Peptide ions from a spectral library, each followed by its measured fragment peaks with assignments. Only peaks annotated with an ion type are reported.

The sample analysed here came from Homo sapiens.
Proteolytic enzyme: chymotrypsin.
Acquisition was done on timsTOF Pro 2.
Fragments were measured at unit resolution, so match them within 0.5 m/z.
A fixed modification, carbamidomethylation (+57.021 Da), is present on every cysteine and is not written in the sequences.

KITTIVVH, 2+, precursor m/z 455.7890
225.2 36 [b2-NH3]
237.2 52 [y2-H2O]
242.2 36 [b2]
255.2 281 [y2]
354.2 200 [y3]
355.2 36 [y3 M+1]
426.3 36 [b4-H2O]
444.3 71 [b4]
467.3 132 [y4]
539.4 62 [b5-H2O]
540.4 94 [b5-NH3]
557.4 158 [b5]
568.4 245 [y5]
569.4 86 [y5 M+1]
628.5 45 [a6]
638.4 103 [b6-H2O]
651.4 62 [y6-H2O]
656.5 209 [b6]
657.5 39 [b6 M+1]
669.4 999 [y6]
670.4 312 [y6 M+1]
727.5 61 [a7]
755.5 56 [b7]
782.5 243 [y7]
Probability correct: 99%

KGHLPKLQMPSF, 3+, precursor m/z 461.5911
418.3 162 [b4-H2O]
419.3 166 [b4-NH3 or y11+++]
436.3 513 [b4]
437.3 156 [b4 M+1]
517.3 999 [b9++]
533.3 142 [b5]
565.8 214 [b10++]
609.4 571 [y5]
661.4 261 [b6]
902.6 124 [b8]
Probability correct: 99%

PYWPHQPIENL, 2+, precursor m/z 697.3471
233.2 148 [a2]
261.2 292 [b2]
375.2 137 [y3]
405.2 314 [b6++]
447.2 341 [b3]
488.3 96 [y4]
585.3 370 [y5]
713.4 176 [y6]
809.4 575 [b6]
850.4 176 [y7]
888.5 999 [b7-H2O]
889.5 199 [b7-H2O M+1]
947.5 320 [y8]
948.5 183 [y8 M+1]
1019.5 184 [b8]
1133.5 214 [y9]
1148.5 193 [b9]
Probability correct: 99%

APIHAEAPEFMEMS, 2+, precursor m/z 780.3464
237.1 75 [y2]
348.2 65 [y3-H2O]
366.2 177 [y3]
391.3 43 [a4]
419.3 43 [b4]
497.2 84 [y4]
532.3 617 [b10++]
588.8 87 [b11-H2O++]
597.8 351 [b11++]
619.3 205 [b6]
620.3 111 [b6 M+1]
644.3 112 [y5]
662.3 999 [b12++ or a7]
690.4 729 [b7]
691.4 114 [b7 M+1]
727.8 144 [b13++]
771.3 116 [prec-H2O++]
870.3 80 [y7]
871.3 48 [y7 M+1]
916.5 389 [b9]
917.5 239 [b9 M+1]
1063.5 417 [b10]
1064.5 44 [b10 M+1]
1194.5 138 [b11]
1195.5 59 [b11 M+1]
1323.6 321 [b12]
1324.6 137 [b12 M+1]
Probability correct: 99%

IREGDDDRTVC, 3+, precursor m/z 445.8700
479.2 326 [b8++]
520.8 155 [b9-H2O++]
529.8 739 [b9++]
535.3 43 [y4]
570.3 120 [b10-H2O++]
579.3 999 [b10++]
650.3 48 [y5]
686.3 282 [b6]
765.3 82 [y6]
Probability correct: 99%